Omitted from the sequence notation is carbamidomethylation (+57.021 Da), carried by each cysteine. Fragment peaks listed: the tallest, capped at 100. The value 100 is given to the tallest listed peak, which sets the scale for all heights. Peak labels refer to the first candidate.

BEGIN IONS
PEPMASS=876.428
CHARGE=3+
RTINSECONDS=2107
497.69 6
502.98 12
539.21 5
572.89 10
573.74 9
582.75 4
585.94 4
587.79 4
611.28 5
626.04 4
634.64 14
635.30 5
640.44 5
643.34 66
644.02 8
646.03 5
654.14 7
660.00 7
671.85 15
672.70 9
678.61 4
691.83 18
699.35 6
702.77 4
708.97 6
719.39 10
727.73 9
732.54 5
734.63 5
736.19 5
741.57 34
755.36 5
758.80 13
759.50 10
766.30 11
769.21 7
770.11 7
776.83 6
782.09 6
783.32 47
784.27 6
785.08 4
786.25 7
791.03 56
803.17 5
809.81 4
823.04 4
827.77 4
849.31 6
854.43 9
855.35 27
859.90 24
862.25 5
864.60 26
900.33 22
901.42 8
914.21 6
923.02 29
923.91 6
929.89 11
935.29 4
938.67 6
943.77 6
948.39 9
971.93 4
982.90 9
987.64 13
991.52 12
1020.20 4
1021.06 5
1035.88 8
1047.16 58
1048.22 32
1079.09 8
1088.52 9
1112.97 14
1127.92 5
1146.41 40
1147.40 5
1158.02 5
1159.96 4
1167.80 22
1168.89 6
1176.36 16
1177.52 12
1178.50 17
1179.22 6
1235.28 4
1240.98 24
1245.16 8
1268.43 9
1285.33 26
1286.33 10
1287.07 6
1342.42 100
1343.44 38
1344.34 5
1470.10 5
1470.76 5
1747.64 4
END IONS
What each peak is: 654.14 [y6]; 769.21 [y7 +D]; 900.33 [y8 +M]; 1047.16 [y9 +F]; 1146.41 [y10 +V]; 1342.42 [y12 +PV]; 671.85 [y12^2]; 1470.76 [y13 +Q]; 1747.64 [y15 +NY]; 923.02 [y16^2 +P]; 991.52 [y17^2 +H]; 1112.97 [y19^2 +EI]; 1176.36 [y20^2 +Q]; 646.03 [b5]; 783.32 [b6 +H]; 1285.33 [b10]; 643.34 [b10^2]; 691.83 [b11^2 +P]; 741.57 [b12^2 +V]; 791.03 [b13^2 +V]; 864.60 [b14^2 +F]; 929.89 [b15^2 +M]; 987.64 [b16^2 +D]; 1088.52 [b18^2 +TT]; 766.30 [b6-NH3]; 862.25 [b7-H2O]; 1268.43 [b10-NH3]; 855.35 [b14-H2O^2]; 1240.98 [b21^2 or y21^2]; 784.27 [b6 iso1]; 901.42 [y8 iso1]; 1048.22 [y9 iso1]; 1147.40 [y10 iso1]; 1286.33 [b10 iso1]; 1343.44 [y12 iso1]
Hits:
- M[Oxidation]KQEIHPNYQPVVFMDTTTGFK, probability 99%
Matched intensity: 64% | Bond coverage: 14 of 21 | Organism: Trichococcus patagoniensis | Residues the ladder does not order: M1-K2, E4-I5, N8-Y9, T19-K22

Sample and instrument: Organism(s): Trichococcus patagoniensis. Experimental condition: strain: DSM 18806T; material: cells; treatment: growth at 0 °C; extract: French press lysate, in-gel tryptic digest; fraction: gel slice d. For digestion, trypsin was used. Instrument and fragmentation method: LTQ Orbitrap, CID. The fragment scans are low resolution (about ±0.5 m/z).